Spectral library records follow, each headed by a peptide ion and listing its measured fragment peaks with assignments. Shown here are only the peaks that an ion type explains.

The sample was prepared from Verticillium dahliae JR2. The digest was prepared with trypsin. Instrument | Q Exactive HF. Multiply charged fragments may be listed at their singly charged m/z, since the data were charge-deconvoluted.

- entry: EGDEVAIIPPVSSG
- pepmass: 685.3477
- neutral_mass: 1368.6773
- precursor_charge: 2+
          m/z intensité [%]   attribution
-----------------------------------------
      543.278           100            y6
      714.329            14            b7
      294.181            13  internal-PPV
      601.246            13            b6
      446.225            10            y5
      583.237             8        b6-H2O
      381.213             8 internal-PPVS
      163.071             7            y2
      300.155             6  internal-EVA
      302.099             5            b3
      415.184             5 internal-DEVA
      250.104             5            y3
      827.418             5            b8
      656.367             4            y7
      413.130             4        b4-H2O
      696.324             4        b7-H2O
      431.140             4            b4
      525.267             4        y6-H2O
      284.090             4        b3-H2O
      512.197             3        b5-H2O
      284.159             3  internal-PVS
      530.206             3            b5
      232.093             3        y3-H2O
END
Assignment confidence: confident, 99%

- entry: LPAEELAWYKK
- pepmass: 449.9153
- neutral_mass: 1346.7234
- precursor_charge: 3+
          m/z intensité [%]   attribution
-----------------------------------------
      624.350           100            y4
     1234.648            96           y10
      129.102            88        y1-H2O
      427.182            63 internal-PAEE
      540.267            61            b5
      438.271            60            y3
      695.388            55            y5
      159.092            51         imm W
      141.102            51 internal-PA-CO
      169.098            49   internal-PA
      275.208            48            y2
     1137.591            46            y9
      292.165            39   internal-YK
      147.113            33            y1
      298.140            32  internal-PAE
      201.087            30   internal-AE
      136.076            30         imm Y
      173.092            26 internal-AE-CO
      937.515            25            y7
     1066.557            20            y8
      808.471            20            y6
      611.302            19 internal-PAEELA
      130.087            18        y1-NH3
      183.150            16            a2
      512.271            15            a5
      330.129            14  internal-AEE
      258.123            12   internal-AW
      322.155            12 internal-WY-CO
      211.145            10            b2
      259.093            10   internal-EE
      102.056             6         imm E
      350.150             6   internal-WY
      257.197             6        y2-H2O
      348.197             5          y5²⁺
      653.352             5            b6
      411.225             5            b4
      304.165             4      y4-NH3²⁺
      460.252             4      y7-H2O²⁺
      372.174             4  internal-EEL
      522.258             4        b5-H2O
      282.180             3            b3
      241.081             3 internal-EE-H2O
      215.139             3 internal-EL-CO
      243.134             3   internal-EL
END
Assignment confidence: confident, 99%

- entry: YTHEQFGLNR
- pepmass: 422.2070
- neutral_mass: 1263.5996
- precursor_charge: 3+
          m/z intensité [%]   attribution
-----------------------------------------
      136.076           100         imm Y
      120.081            86         imm F
      459.267            81            y4
      143.118            72 internal-GL-CO
      606.339            38            y5
      289.161            31            y2
      239.114            30   internal-TH
      402.244            24            y3
      175.119            24            y1
      110.072            16         imm H
      272.135            16        y2-NH3
      171.113            14   internal-GL
      863.434            12            y7
      402.176            10            b3
      531.218            10            b4
      267.108             7   internal-HE
      659.278             7            b5
      442.244             6        y4-NH3
      496.213             6 internal-THEQ
      368.156             6  internal-THE
      102.055             5         imm E
      101.071             5         imm Q
     1000.495             4            y8
      158.092             3        y1-NH3
      249.097             3 internal-HE-H2O
      237.123             3            a2
      551.273             3          y9²⁺
      734.388             3            y6
      717.364             3        y6-NH3
      395.165             3      b6-NH3²⁺
      221.103             2 internal-TH-H2O
      211.118             2 internal-TH-CO
      542.762             2      y9-NH3²⁺
      112.086             2     imm R-NH3
      631.280             2            a5
      641.273             2        b5-H2O
      513.202             2        b4-H2O
      205.097             1   internal-FG
END
Assignment confidence: confident, 99%

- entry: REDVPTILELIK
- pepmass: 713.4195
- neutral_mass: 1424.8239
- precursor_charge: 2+
          m/z intensité [%]   attribution
-----------------------------------------
     1425.835           100        parent
     1053.558            38            b9
      811.432            25            b7
      924.517            21            b8
     1166.643            17           b10
      147.113            15            y1
      260.197            12            y2
      129.102            11        y1-H2O
      401.178            10            b3
      698.351             8            b6
     1279.723             8           b11
      130.087             7        y1-NH3
      793.419             7        b7-H2O
      243.134             7   internal-LE
      500.246             6            b4
      373.280             5            y3
     1251.731             5       y11-H2O
      472.252             3            a4
      102.056             3         imm E
      356.218             3  internal-ILE
      502.322             2            y4
      199.181             2 internal-IL-CO
      215.139             2   internal-TI
      680.341             2        b6-H2O
      242.185             2        y2-H2O
      187.144             1 internal-TI-CO
      227.174             1   internal-IL
      169.133             1 internal-VP-CO
      783.433             1            a7
      197.128             1   internal-VP
      554.316             1 internal-PTILE
      681.323             1        b6-NH3
      615.407             1            y5
END
Assignment confidence: confident, 99%

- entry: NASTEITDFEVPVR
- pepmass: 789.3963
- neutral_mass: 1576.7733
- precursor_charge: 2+
          m/z intensité [%]   attribution
-----------------------------------------
      962.496           100            y8
      371.240            62            y3
     1075.581            54            y9
      186.088            45            b2
      746.420            39            y6
      120.081            39         imm F
     1305.671            33           y11
      158.093            33            a2
     1392.698            33           y12
     1204.619            31           y10
      861.449            30            y7
      470.308            30            y4
      300.118            13 internal-STE-H2O
      255.109            13        b3-H2O
      175.119            12            y1
      356.156            12        b4-H2O
      599.353            12            y5
      485.201            10        b5-H2O
      354.214             9        y3-NH3
      171.076             9 internal-ST-H2O
      169.061             8        b2-NH3
      273.120             8            b3
      141.066             8 internal-AS-H2O
      318.129             7  internal-STE
      503.206             7            b5
      231.098             7   internal-TE
     1186.600             5       y10-H2O
      215.139             4   internal-IT
      197.129             4   internal-VP
      486.185             4        b5-NH3
      189.087             4   internal-ST
      256.092             3        b3-NH3
      374.166             2            b4
      213.087             2 internal-TE-H2O
      274.187             2            y2
      344.183             2  internal-TEI
      217.081             2   internal-TD
      944.482             2        y8-H2O
      243.134             2   internal-EI
      159.076             2   internal-AS
      203.102             1 internal-TE-CO
      616.289             1            b6
      475.217             1            a5
      431.214             1 internal-STEI
END
Assignment confidence: confident, 99%

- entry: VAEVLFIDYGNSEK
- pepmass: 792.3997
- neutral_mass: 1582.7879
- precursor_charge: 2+
          m/z intensité [%]   attribution
-----------------------------------------
      129.102           100        y1-H2O
      300.155            52            b3
      143.118            48            a2
      171.113            40            b2
     1072.496            38            y9
      925.423            27            y8
      697.312            25            y6
      136.075            24         imm Y
      812.340            22            y7
      399.223            14            b4
      120.081            11         imm F
      413.238            11 internal-AEVL
      534.249             9            y5
      363.185             8            y3
      371.229             4            a4
      477.230             2            y4
     1284.644             2           y11
      147.112             2            y1
END
Assignment confidence: confident, 99%